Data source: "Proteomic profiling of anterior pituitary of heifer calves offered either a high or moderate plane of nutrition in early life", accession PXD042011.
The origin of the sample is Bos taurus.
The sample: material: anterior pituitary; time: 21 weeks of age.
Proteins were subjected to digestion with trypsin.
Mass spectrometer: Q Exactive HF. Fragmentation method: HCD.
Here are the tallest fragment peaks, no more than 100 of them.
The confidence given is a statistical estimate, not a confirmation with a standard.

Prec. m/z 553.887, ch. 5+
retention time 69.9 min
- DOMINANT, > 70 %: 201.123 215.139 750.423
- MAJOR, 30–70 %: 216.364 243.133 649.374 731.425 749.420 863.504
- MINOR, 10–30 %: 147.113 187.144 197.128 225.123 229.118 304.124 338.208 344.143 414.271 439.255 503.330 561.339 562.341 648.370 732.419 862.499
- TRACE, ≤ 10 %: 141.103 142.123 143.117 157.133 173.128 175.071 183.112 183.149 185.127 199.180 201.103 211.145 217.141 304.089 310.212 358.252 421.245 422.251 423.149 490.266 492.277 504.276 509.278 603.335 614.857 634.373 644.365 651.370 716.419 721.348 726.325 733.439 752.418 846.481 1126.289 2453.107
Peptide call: DLDIFDRVGHSTAHDEIIPMSIRK
Estimated probability: 90%
Formula: C120H193N35O38S
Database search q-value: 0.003
Taxon: Bos taurus
Peak identities: y(1) 147.113, a(2) 201.123, b(2) 229.118, b(3) 344.143, y(4) 503.330, y(13)+++ 504.276, y(5) 634.373, y(6) 731.425
Probable second peptide in the scan: ELLTSFGPLK [z=2] - b(2) 243.133, y(4) 414.271, y(5) 561.339, y(6) 648.370, y(7) 749.420, y(8) 862.499